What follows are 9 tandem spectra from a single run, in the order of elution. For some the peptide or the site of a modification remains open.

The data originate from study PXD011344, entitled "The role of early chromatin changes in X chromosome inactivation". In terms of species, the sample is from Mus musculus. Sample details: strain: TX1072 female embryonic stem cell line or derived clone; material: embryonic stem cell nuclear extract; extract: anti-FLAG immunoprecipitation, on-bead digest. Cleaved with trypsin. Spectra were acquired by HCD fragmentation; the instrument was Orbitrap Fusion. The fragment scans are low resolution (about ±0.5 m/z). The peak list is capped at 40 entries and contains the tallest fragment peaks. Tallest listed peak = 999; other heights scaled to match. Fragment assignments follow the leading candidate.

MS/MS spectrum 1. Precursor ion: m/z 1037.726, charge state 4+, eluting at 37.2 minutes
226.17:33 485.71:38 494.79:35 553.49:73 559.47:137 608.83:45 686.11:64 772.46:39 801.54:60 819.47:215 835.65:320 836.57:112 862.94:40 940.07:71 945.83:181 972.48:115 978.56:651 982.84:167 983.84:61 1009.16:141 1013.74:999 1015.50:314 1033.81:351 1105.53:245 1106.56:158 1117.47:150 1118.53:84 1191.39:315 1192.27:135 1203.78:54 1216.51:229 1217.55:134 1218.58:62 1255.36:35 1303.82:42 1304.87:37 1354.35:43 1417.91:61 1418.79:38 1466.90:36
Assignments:
- 978.56: y26^3 or y27-H3PO4^3
- 835.65: y14^2
- 1191.39: b24-H3PO4^2
- 1015.50: b29^3
- 1105.53: y9
- 1216.51: b12
- 945.83: y25^3 or y26-H3PO4^3
- 982.84: b29-H3PO4^3
- 1106.56: y9 iso1
- 1117.47: b11
- 559.47: b11^2
- 1217.55: b12 iso1
- 1118.53: b11 iso1
- 553.49: y9^2
- 686.11: y11^2
- 1203.78: y21^2
- 608.83: b12^2
- 1354.35: y24^2
- 1303.82: y23^2
- 772.46: b8
- 1466.90: y26^2
- 494.79: b10^2
- 226.17: y3^2
Ranked matches:
1. TDRAGAEASEEVPQTSLSSARPGT[+79.9663]PSDHQPQEATQFER | 0.25
2. TDRAGAEASEEVPQTSLS[+79.9663]SARPGTPSDHQPQEATQFER | 0.15
3. TDRAGAEASEEVPQTSLSS[+79.9663]ARPGTPSDHQPQEATQFER | 0.15
4. TDRAGAEASEEVPQTS[+79.9663]LSSARPGTPSDHQPQEATQFER | 0.15

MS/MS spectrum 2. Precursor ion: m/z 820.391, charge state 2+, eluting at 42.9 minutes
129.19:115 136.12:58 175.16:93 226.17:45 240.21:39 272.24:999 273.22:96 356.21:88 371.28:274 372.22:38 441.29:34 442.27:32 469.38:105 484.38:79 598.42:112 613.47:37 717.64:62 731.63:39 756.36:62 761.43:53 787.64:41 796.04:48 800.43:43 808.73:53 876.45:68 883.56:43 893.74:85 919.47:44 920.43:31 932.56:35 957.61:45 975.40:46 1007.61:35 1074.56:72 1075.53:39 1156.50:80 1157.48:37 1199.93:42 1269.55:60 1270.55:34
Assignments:
- 272.24: y2
- 371.28: y3
- 598.42: b5
- 469.38: b4
- 175.16: y1
- 356.21: b3
- 1156.50: b9
- 484.38: y4
- 876.45: b7
- 1269.55: b10
- 136.12: Imm-Y
- 761.43: b6
- 372.22: y3 iso1
- 613.47: y5
- 1157.48: b9 iso1
- 1270.55: b10 iso1
- 441.29: a4
Ranked matches:
1. AQRIEYDC[+47.9847]ELVPR | 0.90
Matched intensity: 65%
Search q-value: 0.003
Species: Mus musculus

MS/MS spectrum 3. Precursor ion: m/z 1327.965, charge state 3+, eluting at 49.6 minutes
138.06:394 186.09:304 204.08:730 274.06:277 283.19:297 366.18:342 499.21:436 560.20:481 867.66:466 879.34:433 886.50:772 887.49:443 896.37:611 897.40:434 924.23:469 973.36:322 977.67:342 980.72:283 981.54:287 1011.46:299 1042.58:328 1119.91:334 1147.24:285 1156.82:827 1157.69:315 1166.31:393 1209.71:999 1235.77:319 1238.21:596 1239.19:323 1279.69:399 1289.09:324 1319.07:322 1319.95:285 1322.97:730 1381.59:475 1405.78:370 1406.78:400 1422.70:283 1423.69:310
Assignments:
- 1209.71: y23^2
- 896.37: b7
- 560.20: y5
- 1381.59: y26^2
- 897.40: b7 iso1
- 1406.78: y13 iso1
- 1166.31: y22^2
- 1405.78: y13
- 1289.09: b23^2
- 1011.46: b18^2
- 283.19: a2
- 1147.24: y32-H2O^3 or y32-NH3^3
- 980.72: y18^2
Ranked matches:
1. FYSQQNQPNLDTQSGPESLLNSQSSESKPQ[+0.9840]TPSQTK | 0.45
2. FYSQQNQPNLDTQSGPESLLNSQSSESKPQTPSQTK isolated at M+1 | 0.25

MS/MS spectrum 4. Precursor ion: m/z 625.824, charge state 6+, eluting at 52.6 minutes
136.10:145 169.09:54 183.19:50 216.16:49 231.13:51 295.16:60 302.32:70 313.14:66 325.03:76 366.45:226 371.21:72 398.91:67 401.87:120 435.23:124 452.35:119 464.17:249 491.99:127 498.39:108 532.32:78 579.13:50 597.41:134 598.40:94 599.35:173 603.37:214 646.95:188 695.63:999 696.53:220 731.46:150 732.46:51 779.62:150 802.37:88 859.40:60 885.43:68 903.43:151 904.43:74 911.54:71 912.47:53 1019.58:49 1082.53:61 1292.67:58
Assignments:
- 695.63: y13^2
- 366.45: b6^2
- 603.37: b5 or y5-H2O
- 903.43: b8
- 779.62: y15^2
- 731.46: b6
- 136.10: Imm-Y
- 491.99: b9-H2O^2
- 435.23: b3
- 401.87: b7^2
- 452.35: b8^2
- 498.39: y9^2
- 802.37: b7
- 532.32: b4
- 904.43: b8 iso1
- 371.21: y3
- 885.43: b8-H2O
- 1082.53: y10
- 1292.67: y12
- 732.46: b6 iso1
- 216.16: y2-H2O
Ranked matches:
1. RYDPAQATPPPPPLPSQYSQPAPPLSSSSLHIHSK isolated at M+1 | 0.85
Matched intensity: 64%
Species: Mus musculus

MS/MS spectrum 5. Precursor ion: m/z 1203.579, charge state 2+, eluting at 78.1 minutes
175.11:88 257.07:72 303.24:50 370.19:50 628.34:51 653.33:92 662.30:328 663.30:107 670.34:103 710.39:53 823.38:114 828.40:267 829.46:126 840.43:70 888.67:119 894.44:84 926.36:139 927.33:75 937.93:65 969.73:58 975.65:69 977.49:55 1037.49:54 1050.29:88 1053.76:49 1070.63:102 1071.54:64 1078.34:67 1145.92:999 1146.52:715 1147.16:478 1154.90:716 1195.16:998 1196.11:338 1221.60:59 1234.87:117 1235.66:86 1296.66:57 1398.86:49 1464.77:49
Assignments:
- 1154.90: parent-H3PO4^2
- 662.30: y5
- 828.40: y7-H3PO4
- 926.36: y7
- 829.46: y7-H3PO4 iso1
- 888.67: y16-H3PO4^2
- 823.38: b8-NH3
- 663.30: y5 iso1
- 670.34: b6
- 1070.63: y9-H3PO4
- 653.33: b6-NH3
- 175.11: y1
- 894.44: b9-NH3
- 927.33: y7 iso1
- 257.07: b3
- 840.43: b8
- 1071.54: y9-H3PO4 iso1
- 1221.60: b12-NH3
- 1296.66: y11-H3PO4
- 1037.49: y8-NH3
- 710.39: b7-NH3
- 303.24: y2
- 370.19: b4
Ranked matches:
1. QGAIYHGLATLLNQPS[+79.9663]PMMQR | 0.98
Matched intensity: 41%
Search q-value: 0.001
Species: Mus musculus

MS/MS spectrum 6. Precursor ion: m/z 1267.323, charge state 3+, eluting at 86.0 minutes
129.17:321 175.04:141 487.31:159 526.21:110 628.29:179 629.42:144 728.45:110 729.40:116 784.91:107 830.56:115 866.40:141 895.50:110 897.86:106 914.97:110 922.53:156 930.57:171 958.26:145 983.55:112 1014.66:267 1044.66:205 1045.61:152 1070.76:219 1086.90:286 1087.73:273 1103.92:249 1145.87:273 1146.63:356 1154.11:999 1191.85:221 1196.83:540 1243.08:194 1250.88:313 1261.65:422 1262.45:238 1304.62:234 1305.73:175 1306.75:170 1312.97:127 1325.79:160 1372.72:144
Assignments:
- 1154.11: y31^3
- 1196.83: y32^3
- 1261.65: parent-H2O^3
- 1086.90: y19^2
- 1014.66: b19^2
- 1304.62: y11
- 1044.66: y9
- 1305.73: y11 iso1
- 930.57: y8
- 487.31: y4
- 922.53: y16^2
- 1045.61: y9 iso1
- 175.04: y1
- 830.56: y14^2
- 728.45: y6
- 914.97: b17^2
Ranked matches:
1. IVKPN[+0.9840]GEKPDEFESGISQALLELEMNSDLKAQLR | 0.25
2. IVKPNGEKPDEFESGISQALLELEMNSDLKAQLR isolated at M+1 | 0.15
3. IVKPNGEKPDEFESGISQ[+0.9840]ALLELEMNSDLKAQLR | 0.15

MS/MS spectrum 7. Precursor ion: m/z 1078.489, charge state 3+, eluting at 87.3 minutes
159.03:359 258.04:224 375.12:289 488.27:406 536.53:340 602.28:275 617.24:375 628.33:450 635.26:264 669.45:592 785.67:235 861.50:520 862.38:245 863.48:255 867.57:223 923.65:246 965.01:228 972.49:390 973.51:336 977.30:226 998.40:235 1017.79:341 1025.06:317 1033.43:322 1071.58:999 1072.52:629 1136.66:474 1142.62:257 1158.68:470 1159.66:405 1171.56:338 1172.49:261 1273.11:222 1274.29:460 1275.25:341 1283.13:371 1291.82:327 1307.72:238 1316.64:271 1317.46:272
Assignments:
- 1071.58: y9
- 1072.52: y9 iso1
- 861.50: y7
- 1158.68: y10
- 488.27: y4
- 1159.66: y10 iso1
- 617.24: b5-H2O
- 159.03: Imm-W
- 536.53: y9^2
- 375.12: y3
- 602.28: y5
- 1317.46: y12 iso1
- 1316.64: y12
- 635.26: b5
- 862.38: y7 iso1
Ranked matches:
1. MSWTEPSNSSFQDM[+15.9949]SANGTSPIMQNLEVK isolated at M+1 | 0.80

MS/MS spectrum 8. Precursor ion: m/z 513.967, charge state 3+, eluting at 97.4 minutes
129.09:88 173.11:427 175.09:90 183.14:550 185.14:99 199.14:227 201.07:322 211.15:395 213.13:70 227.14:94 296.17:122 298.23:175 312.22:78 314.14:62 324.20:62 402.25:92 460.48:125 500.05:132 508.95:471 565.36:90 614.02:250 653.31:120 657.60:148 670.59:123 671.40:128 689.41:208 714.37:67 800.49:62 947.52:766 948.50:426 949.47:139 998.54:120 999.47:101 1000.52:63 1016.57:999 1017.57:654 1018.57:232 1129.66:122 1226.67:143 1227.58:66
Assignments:
- 1016.57: y9
- 1017.57: y9 iso1
- 183.14: b2-H2O
- 508.95: y9^2
- 173.11: a2
- 201.07: b2
- 614.02: y11^2
- 1226.67: y11
- 671.40: y6
- 460.48: y8^2
- 670.59: y12^2
- 1129.66: y10
- 296.17: b3-H2O
- 998.54: y9-H2O
- 653.31: y6-H2O
- 402.25: y3
- 565.36: y10^2
- 175.09: y1
- 714.37: y13^2
- 1227.58: y11 iso1
- 800.49: y7-H2O
- 314.14: b3
Ranked matches:
1. ISLPLPTFS[-18.0106]SLNLR | 0.30
2. ISLPLPTFSS[-18.0106]LNLR | 0.30
3. ISLPLPT[-18.0106]FSSLNLR | 0.25
Species: Mus musculus

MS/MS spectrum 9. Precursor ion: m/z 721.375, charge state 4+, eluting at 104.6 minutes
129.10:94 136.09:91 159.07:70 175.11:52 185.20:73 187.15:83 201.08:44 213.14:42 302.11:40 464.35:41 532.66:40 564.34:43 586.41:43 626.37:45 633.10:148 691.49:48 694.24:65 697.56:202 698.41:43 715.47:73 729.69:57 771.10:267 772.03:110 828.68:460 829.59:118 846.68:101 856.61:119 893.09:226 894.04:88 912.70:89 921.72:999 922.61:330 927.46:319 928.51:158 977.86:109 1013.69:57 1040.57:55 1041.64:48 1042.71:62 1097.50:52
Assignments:
- 921.72: y15^2
- 828.68: y13^2
- 927.46: b8
- 771.10: y12^2
- 893.09: y14^2
- 697.56: y11^2
- 928.51: b8 iso1
- 633.10: y10^2
- 856.61: b7
- 977.86: y16^2
- 136.09: Imm-Y
- 912.70: y15-H2O^2
- 185.20: a2
- 1013.69: y17^2
- 1040.57: b9
- 175.11: y1
- 1097.50: b10
- 564.34: b5
- 213.14: b2
- 464.35: b8^2
Ranked matches:
1. LVLHTYEALGEDFESLVREYTQLR isolated at M+1 | 0.99
Matched intensity: 69%
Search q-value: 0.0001
Species: Mus musculus